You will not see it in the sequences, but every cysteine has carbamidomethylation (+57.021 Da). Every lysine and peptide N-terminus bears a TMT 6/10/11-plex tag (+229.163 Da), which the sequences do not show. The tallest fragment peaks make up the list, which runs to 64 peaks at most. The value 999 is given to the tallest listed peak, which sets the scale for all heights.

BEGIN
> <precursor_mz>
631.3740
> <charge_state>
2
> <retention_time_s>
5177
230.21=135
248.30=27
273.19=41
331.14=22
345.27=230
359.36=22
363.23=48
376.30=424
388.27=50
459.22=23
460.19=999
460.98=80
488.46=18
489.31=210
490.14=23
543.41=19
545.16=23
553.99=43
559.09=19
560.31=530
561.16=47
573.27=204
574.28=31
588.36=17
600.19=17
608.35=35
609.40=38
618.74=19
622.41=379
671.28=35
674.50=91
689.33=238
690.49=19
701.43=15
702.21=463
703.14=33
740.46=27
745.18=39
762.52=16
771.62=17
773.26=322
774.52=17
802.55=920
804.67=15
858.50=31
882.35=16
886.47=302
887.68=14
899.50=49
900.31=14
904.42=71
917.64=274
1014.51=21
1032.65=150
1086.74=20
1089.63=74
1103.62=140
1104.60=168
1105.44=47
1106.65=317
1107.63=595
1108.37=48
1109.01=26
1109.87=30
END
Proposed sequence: DDLEALK
Est. probability: 0.99
Mods: only the fixed ones | Mass error: +0.3 ppm | Matched intensity: 69% | Source protein: 40S ribosomal protein S18 (PAPYR_10026, A0ABQ8U6V7) | Order not shown by the fragments: none
Annotation:
345.27 b1 or y4^2+
359.36 y1-NH3
376.30 y1
459.22 y6^2+
460.19 b2
489.31 y2
490.14 y2 13C
545.16 a3
560.31 y3
561.16 y3 13C
573.27 b3
574.28 b3 13C
622.41 p-H2O^2+
671.28 y4-H2O
689.33 y4
690.49 y4 13C
702.21 b4
703.14 b4 13C
773.26 b5
802.55 y5
858.50 a6
886.47 b6
899.50 y6-H2O
900.31 y6-H2O 13C
917.64 y6

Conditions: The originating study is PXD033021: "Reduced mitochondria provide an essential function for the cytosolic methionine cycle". Taxon: Paratrimastix pyriformis. The sample: material: cells; tmt channels: differential centrifugation subcellular fractions (LOPIT). The sample was digested using trypsin. How were the spectra acquired? On Orbitrap Fusion, using CID. MS2 resolution: low (0.5 m/z tolerance).